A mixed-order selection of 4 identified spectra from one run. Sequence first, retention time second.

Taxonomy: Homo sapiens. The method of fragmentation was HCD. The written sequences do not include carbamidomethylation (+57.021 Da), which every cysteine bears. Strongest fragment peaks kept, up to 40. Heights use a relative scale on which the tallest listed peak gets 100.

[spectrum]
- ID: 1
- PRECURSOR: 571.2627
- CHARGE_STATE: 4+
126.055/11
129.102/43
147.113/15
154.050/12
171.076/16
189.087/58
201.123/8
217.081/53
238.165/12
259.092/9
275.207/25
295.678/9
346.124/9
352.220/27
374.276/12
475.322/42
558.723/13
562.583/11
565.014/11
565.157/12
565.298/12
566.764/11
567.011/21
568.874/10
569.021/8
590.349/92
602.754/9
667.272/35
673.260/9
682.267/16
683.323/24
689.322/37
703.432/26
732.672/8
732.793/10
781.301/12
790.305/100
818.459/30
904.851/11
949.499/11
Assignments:
mz,ion
147.113,y1 +K
275.207,y2 +K
374.276,y3 +V
475.322,y4 +T
238.165,y4^2+
590.349,y5 +D
295.678,y5^2+
703.432,y6 +I
352.220,y6^2+
818.459,y7 +D
949.499,y8 +M
689.322,y17^3+
217.081,b2 +SE
346.124,b3 +E
602.754,b10^2+
667.272,b11^2+ +E
732.793,b12^2+ +M
790.305,b13^2+ +D
129.102,y1-H2O
781.301,b13-H2O^2+
189.087,a2
566.764,precursor-H2O^4+
567.011,precursor-NH3^4+
201.123,int TV
259.092,int EE
Putative peptide: SEEENKKDDEEMDIDTVKK
Chance of being right: 0.99
Lower-ranked matches: n/a
Eluted at 29.1 min

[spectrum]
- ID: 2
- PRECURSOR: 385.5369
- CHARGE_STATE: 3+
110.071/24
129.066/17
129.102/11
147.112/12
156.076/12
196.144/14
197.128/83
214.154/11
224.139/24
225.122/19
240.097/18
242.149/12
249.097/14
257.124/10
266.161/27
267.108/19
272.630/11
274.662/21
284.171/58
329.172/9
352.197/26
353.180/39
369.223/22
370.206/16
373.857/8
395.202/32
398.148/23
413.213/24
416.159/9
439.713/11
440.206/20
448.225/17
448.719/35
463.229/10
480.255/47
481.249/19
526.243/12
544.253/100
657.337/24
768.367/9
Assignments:
mz,ion
147.112,y1 +K
284.171,y2 +H
413.213,y3 +E
544.253,y4 +M
272.630,y4^2+
657.337,y5 +I
329.172,y5^2+
242.149,b2 +QL
370.206,b3 +Q
129.102,y1-H2O
266.161,y2-H2O
395.202,y3-H2O
526.243,y4-H2O
768.367,y6-NH3
448.225,y7-H2O^2+
448.719,y7-NH3^2+
224.139,b2-H2O
225.122,b2-NH3
352.197,b3-H2O
353.180,b3-NH3
480.255,b4-H2O
214.154,a2
249.097,int EH-H2O
257.124,int QQ
267.108,int EH
398.148,int MEH
110.071,Imm-H
Putative peptide: QLQQIMEHK
Chance of being right: 0.99
Lower-ranked matches: n/a
Eluted at 31.1 min

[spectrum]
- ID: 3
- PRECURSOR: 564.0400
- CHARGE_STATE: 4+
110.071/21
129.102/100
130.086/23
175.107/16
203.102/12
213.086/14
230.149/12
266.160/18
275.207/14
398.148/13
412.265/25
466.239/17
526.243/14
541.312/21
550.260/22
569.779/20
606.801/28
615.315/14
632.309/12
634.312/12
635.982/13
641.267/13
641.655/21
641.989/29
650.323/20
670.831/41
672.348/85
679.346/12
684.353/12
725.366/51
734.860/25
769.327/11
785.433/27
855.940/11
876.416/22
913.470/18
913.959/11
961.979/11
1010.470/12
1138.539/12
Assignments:
mz,ion
275.207,y2 +KK
412.265,y3 +H
541.312,y4 +E
672.348,y5 +M
785.433,y6 +I
855.940,y14^2+
961.979,y16^2+ +PD
641.655,y16^3+
684.353,y17^3+ +K
203.102,b2 +TT
550.260,b10^2+
606.801,b11^2+ +L
670.831,b12^2+ +Q
734.860,b13^2+ +Q
129.102,y1-H2O
130.086,y1-NH3
175.107,a2
213.086,int PD
230.149,int TK
266.160,int HK
398.148,int MEH
526.243,int MEHK
641.267,int PDYAGH
110.071,Imm-H
641.989,y16^3+ 13C
Putative peptide: TTKPDYAGHQLQQIMEHKK
Chance of being right: 0.99
Lower-ranked matches: n/a
Eluted at 34.8 min

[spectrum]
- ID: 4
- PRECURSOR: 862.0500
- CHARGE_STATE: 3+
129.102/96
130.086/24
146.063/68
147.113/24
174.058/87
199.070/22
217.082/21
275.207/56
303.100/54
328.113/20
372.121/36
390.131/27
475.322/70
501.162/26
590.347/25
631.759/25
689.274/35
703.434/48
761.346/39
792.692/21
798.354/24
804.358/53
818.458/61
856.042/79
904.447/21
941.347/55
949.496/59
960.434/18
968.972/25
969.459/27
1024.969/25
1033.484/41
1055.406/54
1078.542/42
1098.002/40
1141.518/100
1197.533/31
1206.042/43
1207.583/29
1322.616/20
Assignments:
mz,ion
147.113,y1 +K
275.207,y2 +K
475.322,y4 +TV
590.347,y5 +D
703.434,y6 +I
818.458,y7 +D
949.496,y8 +M
1078.542,y9 +E
1207.583,y10 +E
1322.616,y11 +D
904.447,y15^2+
1033.484,y17^2+ +EE
1098.002,y18^2+ +E
1141.518,y19^2+ +S
761.346,y19^3+
1206.042,y20^2+ +E
804.358,y20^3+
174.058,b1 +(+42.01)-M
303.100,b2 +E
390.131,b3 +S
631.759,b10^2+
689.274,b11^2+ +D
941.347,b15^2+
1055.406,b17^2+ +ID
129.102,y1-H2O
130.086,y1-NH3
1024.969,y17-NH3^2+
1197.533,y20-NH3^2+
372.121,b3-H2O
501.162,b4-H2O
146.063,a1
856.042,precursor-H2O^3+
199.070,int ES-H2O
217.082,int ES
Putative peptide: (+42.01)-MESEEENKKDDEEMDIDTVKK
Chance of being right: 0.90
Lower-ranked matches: n/a
Eluted at 33.8 min